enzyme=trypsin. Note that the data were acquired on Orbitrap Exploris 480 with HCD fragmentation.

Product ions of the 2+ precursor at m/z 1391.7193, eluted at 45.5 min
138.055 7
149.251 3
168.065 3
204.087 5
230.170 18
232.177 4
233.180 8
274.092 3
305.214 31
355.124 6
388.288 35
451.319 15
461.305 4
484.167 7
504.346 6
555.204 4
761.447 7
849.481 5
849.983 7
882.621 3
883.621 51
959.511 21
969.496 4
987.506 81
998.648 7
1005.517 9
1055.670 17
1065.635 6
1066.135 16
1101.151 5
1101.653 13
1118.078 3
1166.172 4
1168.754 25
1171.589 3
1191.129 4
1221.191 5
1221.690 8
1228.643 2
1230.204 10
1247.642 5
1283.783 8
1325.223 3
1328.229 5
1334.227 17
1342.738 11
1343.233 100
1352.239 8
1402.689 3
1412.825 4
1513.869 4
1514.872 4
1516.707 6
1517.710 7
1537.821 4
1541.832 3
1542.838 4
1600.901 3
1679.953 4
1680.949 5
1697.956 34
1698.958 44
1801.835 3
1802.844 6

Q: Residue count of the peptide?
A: Number of residues: 16.

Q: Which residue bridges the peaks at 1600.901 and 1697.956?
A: Spacing 97.055 -> proline (P), residue mass 97.053.

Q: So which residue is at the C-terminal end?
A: K (lysine).

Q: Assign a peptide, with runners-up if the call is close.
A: {"[Acetyl]-S[Phospho]DQEAK[TMTpro]PSTEDLGDK[TMTpro]K[TMTpro]": 0.99}

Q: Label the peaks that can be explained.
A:
  305.214 whole tag
  355.124 b3-H3PO4
  451.319 y1
  484.167 b4-H3PO4
  504.346 internal-AK[TMTpro]
  555.204 b5-H3PO4
  761.447 internal-QEAK[TMTpro]
  849.481 y10^2
  849.983 y10^2 M+1
  883.621 y2
  987.506 b6-H3PO4
  998.648 y3
  1055.670 y4
  1065.635 y11^2
  1066.135 y11^2 M+1
  1101.151 y12^2
  1101.653 y12^2 M+1
  1168.754 y5
  1171.589 b8-H3PO4
  1221.191 y14-NH3^2
  1221.690 y14-NH3^2 M+1
  1283.783 y6
  1342.738 p-H3PO4^2
  1412.825 y7
  1513.869 y8
  1514.872 y8 M+1
  1516.707 b11-H3PO4
  1517.710 b11-H3PO4 M+1
  1600.901 y9
  1679.953 y10-H2O
  1680.949 y10-H2O M+1
  1697.956 y10
  1698.958 y10 M+1
  1801.835 b14-H3PO4
  1802.844 b14-H3PO4 M+1